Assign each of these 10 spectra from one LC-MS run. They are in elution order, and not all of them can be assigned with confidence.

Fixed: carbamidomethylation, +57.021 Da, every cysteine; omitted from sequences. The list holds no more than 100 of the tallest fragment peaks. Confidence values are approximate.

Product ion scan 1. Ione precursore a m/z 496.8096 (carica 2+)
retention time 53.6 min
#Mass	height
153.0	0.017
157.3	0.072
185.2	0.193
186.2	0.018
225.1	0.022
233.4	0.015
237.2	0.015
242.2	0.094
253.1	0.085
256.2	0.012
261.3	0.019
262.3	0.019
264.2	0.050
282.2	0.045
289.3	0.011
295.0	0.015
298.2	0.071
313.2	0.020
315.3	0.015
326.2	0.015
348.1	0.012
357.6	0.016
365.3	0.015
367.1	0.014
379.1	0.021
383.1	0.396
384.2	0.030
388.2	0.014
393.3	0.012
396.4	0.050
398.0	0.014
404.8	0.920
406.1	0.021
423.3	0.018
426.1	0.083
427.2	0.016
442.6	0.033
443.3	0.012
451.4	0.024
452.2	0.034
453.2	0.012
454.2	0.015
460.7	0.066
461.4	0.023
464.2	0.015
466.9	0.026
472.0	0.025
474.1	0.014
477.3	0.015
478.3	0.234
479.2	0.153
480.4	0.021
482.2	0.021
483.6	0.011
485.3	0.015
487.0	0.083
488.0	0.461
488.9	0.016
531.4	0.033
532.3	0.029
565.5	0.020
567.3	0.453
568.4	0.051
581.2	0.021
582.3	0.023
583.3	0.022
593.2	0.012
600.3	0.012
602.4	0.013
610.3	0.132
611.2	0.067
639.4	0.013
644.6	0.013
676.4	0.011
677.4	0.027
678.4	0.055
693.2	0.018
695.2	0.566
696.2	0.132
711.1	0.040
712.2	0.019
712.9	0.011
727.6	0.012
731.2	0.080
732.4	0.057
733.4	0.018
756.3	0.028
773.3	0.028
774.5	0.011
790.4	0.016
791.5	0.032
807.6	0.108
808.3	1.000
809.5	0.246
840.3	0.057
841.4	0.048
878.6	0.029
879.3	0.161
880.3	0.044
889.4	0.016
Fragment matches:
185.2	b2
282.2	y2
298.2	b3
383.1	y3
384.2	y3 M+1
404.8	y7(2+)
426.1	b4
427.2	b4 M+1
478.3	y4-H2O
488.0	precursor-H2O(2+)
567.3	y5
568.4	y5 M+1
610.3	b6
611.2	b6 M+1
677.4	y6-H2O
695.2	y6
696.2	y6 M+1
808.3	y7
809.5	y7 M+1
840.3	b8
879.3	y8
880.3	y8 M+1
Candidate peptides:
#1 LALQALTEK(+6.02) - 99%
Monoisotopic mass: 991.6009 Da

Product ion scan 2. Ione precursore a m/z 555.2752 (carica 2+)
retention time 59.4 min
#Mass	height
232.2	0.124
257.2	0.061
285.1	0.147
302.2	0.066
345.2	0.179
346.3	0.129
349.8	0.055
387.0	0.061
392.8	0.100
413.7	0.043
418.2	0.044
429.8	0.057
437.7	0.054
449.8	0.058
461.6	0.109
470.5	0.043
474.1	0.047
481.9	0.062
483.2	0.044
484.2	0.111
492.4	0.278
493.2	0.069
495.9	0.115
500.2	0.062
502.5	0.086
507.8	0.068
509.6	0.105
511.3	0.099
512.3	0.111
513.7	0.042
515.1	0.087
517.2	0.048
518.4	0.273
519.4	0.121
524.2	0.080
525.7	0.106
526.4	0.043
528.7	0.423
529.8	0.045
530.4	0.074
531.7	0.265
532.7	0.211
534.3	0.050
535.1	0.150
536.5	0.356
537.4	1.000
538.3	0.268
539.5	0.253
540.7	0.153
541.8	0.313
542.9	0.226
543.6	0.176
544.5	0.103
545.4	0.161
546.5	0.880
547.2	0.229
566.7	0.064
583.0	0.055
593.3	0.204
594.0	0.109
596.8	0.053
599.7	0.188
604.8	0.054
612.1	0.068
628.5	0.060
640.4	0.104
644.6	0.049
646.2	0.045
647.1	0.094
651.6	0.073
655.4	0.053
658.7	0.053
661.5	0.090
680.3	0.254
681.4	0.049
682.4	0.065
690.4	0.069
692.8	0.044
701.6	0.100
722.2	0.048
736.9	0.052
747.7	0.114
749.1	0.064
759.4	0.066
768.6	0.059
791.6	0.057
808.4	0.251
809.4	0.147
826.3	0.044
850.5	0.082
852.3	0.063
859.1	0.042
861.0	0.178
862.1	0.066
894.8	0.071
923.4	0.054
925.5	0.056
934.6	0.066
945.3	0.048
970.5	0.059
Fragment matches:
232.2	y2
302.2	b2
345.2	y3
492.4	y4
493.2	y4 M+1
500.2	b4-NH3
517.2	b4
546.5	precursor-H2O(2+)
593.3	y5
680.3	y6
681.4	y6 M+1
808.4	y7
809.4	y7 M+1
923.4	y8
Candidate peptides:
#1 WDQSTFIGR - 90%
Monoisotopic mass: 1108.5302 Da

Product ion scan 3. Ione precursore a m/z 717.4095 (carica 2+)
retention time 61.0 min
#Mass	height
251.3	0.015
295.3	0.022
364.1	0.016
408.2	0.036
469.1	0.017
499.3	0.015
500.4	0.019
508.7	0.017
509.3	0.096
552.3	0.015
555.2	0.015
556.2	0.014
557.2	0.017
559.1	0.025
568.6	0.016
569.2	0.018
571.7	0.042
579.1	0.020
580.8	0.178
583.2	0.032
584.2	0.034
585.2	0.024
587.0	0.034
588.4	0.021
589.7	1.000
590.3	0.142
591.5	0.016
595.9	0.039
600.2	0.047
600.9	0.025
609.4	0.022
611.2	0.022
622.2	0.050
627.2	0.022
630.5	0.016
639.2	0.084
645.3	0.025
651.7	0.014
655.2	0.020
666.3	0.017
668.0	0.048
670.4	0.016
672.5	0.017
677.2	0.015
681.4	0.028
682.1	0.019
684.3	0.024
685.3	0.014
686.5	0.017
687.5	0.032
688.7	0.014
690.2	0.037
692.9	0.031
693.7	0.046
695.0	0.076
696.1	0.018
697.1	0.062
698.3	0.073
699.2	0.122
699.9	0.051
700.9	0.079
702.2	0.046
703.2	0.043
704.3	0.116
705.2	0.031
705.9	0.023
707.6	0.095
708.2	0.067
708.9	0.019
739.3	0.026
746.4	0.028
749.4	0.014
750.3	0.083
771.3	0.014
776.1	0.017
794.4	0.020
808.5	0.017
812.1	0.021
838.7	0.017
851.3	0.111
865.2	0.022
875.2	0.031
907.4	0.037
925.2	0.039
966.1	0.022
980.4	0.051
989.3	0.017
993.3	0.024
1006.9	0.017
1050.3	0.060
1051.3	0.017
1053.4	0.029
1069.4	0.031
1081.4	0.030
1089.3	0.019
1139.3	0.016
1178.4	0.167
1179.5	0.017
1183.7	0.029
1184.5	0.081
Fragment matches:
408.2	y3
509.3	y4
580.8	y11-H2O(2+)
583.2	b6
589.7	y11(2+)
622.2	y5
639.2	y12(2+)
684.3	b7
685.3	b7 M+1
750.3	y7
851.3	y8
907.4	b10-H2O
980.4	y9
1081.4	y10
1178.4	y11
1179.5	y11 M+1
Candidate peptides:
#1 VGVPTETGALTLNR(+6.02) - 99%
Monoisotopic mass: 1432.7981 Da

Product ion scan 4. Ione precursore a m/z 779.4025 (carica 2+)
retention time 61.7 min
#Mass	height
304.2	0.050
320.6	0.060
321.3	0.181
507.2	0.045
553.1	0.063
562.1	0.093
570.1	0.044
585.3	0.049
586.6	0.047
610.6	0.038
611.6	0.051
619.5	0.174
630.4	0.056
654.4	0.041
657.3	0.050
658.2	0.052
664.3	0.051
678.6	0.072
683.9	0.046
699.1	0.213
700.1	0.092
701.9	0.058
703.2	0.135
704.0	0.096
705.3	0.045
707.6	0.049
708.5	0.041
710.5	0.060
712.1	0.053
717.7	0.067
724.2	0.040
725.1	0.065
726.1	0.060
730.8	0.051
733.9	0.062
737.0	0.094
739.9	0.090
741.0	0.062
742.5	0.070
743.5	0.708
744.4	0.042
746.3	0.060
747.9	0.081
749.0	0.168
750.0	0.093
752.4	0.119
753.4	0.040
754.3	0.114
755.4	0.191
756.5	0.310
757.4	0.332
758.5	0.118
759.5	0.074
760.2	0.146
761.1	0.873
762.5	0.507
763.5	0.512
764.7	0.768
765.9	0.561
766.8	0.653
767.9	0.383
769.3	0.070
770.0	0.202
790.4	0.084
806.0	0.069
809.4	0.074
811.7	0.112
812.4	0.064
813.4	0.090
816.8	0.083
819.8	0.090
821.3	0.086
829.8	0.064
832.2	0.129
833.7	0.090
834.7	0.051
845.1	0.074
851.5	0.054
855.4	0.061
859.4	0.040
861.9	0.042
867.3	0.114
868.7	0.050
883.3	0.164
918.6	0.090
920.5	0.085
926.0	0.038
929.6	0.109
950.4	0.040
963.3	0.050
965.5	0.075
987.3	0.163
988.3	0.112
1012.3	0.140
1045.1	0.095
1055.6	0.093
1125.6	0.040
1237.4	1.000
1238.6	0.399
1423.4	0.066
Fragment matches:
619.5	y10(2+)
658.2	b6-NH3
699.1	y5
700.1	y5 M+1
746.3	b7
770.0	precursor-H2O(2+)
859.4	b8
883.3	y7
1012.3	y8
1237.4	y10
1423.4	y12
Candidate peptides:
#1 K(+6.02)ADPQEAINCLMR(+6.02) - 99%
Monoisotopic mass: 1556.7842 Da

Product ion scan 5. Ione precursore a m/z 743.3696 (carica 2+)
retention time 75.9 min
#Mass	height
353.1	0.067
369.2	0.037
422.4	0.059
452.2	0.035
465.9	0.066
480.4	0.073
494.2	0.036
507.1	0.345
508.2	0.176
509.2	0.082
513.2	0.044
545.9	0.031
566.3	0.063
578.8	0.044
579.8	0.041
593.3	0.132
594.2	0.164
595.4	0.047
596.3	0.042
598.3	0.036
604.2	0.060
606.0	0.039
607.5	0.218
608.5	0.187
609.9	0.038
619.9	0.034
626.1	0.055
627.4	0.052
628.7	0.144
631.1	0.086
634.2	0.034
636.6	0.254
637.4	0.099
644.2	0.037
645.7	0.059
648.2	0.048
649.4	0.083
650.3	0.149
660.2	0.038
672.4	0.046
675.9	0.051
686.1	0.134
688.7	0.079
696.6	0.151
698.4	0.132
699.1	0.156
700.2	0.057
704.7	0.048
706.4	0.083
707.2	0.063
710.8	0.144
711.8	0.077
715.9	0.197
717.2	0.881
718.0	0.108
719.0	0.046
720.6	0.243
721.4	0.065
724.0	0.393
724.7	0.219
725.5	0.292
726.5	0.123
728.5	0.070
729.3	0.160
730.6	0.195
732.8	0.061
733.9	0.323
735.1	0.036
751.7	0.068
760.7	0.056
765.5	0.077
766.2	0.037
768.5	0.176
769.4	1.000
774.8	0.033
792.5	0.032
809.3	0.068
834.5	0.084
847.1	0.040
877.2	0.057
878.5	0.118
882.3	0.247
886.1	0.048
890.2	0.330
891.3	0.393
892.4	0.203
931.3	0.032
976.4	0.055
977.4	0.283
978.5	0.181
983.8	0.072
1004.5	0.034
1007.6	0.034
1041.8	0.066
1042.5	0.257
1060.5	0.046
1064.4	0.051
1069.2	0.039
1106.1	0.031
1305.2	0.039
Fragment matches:
422.4	y3
604.2	b5
650.3	y10(2+)
672.4	y5
699.1	b6-H2O
700.2	b6-H2O M+1
717.2	b6
718.0	b6 M+1
733.9	precursor-H2O(2+)
769.4	y6
882.3	y7
977.4	b8
978.5	b8 M+1
1042.5	y8
1064.4	b9
Candidate peptides:
#1 GEWACIPYSQLR(+6.02) - 99%
Monoisotopic mass: 1484.7178 Da

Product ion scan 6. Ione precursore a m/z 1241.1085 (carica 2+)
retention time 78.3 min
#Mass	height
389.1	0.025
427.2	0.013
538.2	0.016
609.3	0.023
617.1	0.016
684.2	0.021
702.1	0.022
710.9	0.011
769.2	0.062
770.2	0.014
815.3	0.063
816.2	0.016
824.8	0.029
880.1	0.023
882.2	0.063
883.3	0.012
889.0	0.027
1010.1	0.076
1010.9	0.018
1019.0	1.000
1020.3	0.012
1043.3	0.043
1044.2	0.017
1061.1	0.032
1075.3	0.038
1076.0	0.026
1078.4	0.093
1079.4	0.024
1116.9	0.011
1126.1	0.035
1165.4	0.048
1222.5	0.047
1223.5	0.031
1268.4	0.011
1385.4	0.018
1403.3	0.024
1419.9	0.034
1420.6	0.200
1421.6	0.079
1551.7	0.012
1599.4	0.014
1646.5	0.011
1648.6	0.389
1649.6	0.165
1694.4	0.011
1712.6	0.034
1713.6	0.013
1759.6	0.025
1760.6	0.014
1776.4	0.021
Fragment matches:
769.2	y7
770.2	y7 M+1
815.3	b7-H2O
824.8	y16(2+)
882.2	y8
883.3	y8 M+1
1019.0	y19(2+)
1043.3	b9-H2O
1075.3	y20(2+)
1078.4	y10
1079.4	y10 M+1
1126.1	y21(2+)
1165.4	y11
1420.6	y14
1421.6	y14 M+1
1648.6	y16
1649.6	y16 M+1
1712.6	b16
1713.6	b16 M+1
1759.6	y17-NH3
1760.6	y17-NH3 M+1
Candidate peptides:
#1 VMTIPYQPMPASSPVICAGGQDR(+6.02) - 99%
Monoisotopic mass: 2480.1958 Da

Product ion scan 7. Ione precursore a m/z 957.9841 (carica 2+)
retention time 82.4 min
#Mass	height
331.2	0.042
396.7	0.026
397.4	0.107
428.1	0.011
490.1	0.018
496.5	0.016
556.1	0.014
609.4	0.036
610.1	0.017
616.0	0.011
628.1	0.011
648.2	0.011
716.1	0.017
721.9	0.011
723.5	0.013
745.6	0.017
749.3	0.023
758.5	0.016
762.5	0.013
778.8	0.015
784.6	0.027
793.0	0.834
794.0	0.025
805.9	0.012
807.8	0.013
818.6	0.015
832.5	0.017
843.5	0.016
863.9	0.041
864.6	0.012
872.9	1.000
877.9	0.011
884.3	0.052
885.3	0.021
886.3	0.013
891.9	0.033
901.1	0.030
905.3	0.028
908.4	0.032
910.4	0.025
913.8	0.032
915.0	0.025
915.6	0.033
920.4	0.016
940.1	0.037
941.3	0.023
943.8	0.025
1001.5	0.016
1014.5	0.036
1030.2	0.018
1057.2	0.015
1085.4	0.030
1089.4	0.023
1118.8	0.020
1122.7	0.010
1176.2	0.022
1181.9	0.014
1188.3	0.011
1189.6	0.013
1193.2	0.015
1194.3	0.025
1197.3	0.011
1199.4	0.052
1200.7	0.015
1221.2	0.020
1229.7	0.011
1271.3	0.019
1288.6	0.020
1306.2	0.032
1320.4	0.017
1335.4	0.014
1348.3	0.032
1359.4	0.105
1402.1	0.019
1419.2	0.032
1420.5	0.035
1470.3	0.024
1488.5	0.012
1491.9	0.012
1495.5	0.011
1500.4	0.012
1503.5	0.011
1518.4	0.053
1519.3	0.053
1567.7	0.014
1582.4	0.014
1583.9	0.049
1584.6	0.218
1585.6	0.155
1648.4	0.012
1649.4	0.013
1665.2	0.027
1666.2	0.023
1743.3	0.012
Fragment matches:
331.2	b3
397.4	y3
609.4	y5
793.0	y13(2+)
872.9	y14(2+)
884.3	b8-NH3
901.1	b8
908.4	y15(2+)
1014.5	y8
1085.4	y9
1176.2	b10-NH3
1199.4	y10
1306.2	b11
1359.4	y11
1518.4	b13
1519.3	b13 M+1
1584.6	y13
1585.6	y13 M+1
Candidate peptides:
#1 VACPQCNAEYLIVFPK(+6.02) - 99%
Monoisotopic mass: 1913.9475 Da

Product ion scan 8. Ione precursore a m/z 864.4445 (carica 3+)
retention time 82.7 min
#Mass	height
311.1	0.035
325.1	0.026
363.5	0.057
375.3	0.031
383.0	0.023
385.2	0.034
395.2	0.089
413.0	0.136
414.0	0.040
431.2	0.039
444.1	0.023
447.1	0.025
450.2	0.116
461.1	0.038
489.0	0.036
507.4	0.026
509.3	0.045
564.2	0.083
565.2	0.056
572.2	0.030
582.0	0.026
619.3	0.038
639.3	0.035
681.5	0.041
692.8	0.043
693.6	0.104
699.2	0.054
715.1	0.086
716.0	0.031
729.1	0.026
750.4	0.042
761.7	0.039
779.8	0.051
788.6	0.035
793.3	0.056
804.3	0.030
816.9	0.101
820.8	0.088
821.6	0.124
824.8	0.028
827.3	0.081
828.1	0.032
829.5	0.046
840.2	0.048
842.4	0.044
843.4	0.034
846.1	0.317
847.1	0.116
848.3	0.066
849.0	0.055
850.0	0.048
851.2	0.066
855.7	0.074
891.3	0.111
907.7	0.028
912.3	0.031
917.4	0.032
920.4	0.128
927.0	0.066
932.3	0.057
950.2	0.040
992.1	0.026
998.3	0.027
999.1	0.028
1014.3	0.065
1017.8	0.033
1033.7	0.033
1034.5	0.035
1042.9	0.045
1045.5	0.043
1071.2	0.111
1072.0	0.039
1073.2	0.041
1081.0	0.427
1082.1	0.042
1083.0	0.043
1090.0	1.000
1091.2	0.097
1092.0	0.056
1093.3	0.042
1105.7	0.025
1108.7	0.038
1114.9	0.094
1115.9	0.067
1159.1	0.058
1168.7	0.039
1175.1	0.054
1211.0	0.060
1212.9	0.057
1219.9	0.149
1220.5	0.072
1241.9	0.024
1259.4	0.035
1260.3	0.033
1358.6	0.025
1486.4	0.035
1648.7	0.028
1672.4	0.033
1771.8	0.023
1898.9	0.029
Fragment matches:
395.2	b6-H2O
413.0	b6
414.0	b6 M+1
450.2	y4
507.4	y5
564.2	y6
619.3	b14(2+)
693.6	y7
779.8	b17(2+)
804.3	y8-NH3
821.6	y8
827.3	b18-H2O(2+)
891.3	b10
920.4	y9
1042.9	b22(2+)
1071.2	b23(2+)
1081.0	y21-H2O(2+)
1090.0	y21(2+)
1114.9	b24(2+)
1219.9	b26(2+)
1898.9	b20
Candidate peptides:
#1 AGGAGVPAFYTSTGYGTLVQEGGSPIK(+6.02) - 99%
Monoisotopic mass: 2590.3011 Da

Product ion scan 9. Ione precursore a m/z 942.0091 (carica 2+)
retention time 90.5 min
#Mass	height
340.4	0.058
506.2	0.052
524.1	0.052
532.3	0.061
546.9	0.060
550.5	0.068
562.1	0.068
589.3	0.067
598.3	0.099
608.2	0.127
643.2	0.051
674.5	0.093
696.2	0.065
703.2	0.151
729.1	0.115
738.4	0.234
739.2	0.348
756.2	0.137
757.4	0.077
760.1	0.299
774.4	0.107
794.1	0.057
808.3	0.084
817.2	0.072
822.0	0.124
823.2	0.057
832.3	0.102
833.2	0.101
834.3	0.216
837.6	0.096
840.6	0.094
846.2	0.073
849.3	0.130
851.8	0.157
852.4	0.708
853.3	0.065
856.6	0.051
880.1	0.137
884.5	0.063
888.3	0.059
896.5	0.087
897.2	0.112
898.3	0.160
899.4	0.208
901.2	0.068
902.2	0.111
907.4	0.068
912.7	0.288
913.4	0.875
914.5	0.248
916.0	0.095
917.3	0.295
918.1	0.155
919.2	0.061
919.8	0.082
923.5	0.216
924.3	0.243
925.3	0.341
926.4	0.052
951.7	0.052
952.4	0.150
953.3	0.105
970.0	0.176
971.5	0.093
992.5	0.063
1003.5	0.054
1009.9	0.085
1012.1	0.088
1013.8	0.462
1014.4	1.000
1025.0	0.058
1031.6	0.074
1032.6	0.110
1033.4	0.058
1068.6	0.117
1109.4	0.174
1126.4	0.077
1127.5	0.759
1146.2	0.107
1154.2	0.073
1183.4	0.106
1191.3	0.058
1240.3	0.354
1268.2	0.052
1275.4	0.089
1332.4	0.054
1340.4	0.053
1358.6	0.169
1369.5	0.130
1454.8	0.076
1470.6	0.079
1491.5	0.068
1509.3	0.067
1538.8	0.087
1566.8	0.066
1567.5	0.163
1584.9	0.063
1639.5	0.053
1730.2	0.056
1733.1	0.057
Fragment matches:
643.2	b7
703.2	y5
739.2	b8-NH3
756.2	b8
849.3	y15(2+)
852.4	b9-NH3
853.3	b9-NH3 M+1
913.4	y7
914.5	y7 M+1
952.4	b10-H2O
953.3	b10-H2O M+1
1014.4	y8
1109.4	y9-H2O
1127.5	y9
1240.3	y10
1340.4	b13
1369.5	y11
1454.8	b14
1470.6	y12
1566.8	y14-H2O
1584.9	y14
Candidate peptides:
#1 ANLGGTEILTPLCNIYK(+6.02) - 99%
Monoisotopic mass: 1881.9966 Da

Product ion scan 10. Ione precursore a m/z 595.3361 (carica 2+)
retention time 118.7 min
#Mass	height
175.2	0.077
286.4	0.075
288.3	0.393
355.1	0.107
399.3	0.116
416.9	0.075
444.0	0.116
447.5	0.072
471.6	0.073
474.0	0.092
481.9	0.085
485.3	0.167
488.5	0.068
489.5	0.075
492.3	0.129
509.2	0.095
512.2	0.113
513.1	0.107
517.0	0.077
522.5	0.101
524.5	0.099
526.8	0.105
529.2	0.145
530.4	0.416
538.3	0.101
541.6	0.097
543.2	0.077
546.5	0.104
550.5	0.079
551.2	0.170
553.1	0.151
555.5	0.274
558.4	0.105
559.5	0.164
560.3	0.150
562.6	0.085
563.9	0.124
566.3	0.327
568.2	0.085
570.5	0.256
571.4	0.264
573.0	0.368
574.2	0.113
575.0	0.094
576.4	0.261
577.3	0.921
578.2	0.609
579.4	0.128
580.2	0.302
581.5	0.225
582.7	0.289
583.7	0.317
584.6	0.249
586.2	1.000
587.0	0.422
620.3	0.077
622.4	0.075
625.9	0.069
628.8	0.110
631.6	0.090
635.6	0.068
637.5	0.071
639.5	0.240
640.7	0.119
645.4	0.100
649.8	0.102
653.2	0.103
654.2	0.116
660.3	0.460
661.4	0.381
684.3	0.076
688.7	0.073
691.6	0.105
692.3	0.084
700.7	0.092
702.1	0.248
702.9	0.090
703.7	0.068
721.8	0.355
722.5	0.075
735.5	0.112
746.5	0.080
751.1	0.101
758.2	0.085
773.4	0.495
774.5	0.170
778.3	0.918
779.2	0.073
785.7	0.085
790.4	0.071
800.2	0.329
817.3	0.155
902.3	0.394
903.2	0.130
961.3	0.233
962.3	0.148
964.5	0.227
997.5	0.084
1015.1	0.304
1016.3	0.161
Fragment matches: none
Candidate peptides: unidentified

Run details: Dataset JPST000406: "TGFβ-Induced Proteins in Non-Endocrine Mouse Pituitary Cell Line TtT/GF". Sample species: Mus musculus. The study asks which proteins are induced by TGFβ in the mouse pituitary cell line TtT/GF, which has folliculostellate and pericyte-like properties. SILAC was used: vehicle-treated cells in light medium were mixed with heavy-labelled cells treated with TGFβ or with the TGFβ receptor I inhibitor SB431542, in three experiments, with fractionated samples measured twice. Recorded for this sample: strain: TtT/GF; material: cultured cells; silac mix: vehicle (light) and SB431542 TGFβ receptor I inhibitor (heavy); fraction: fraction 12. The digesting enzyme was trypsin. The measurements were made on LTQ Orbitrap. Fragment masses are of low resolution, good to about 0.5 m/z.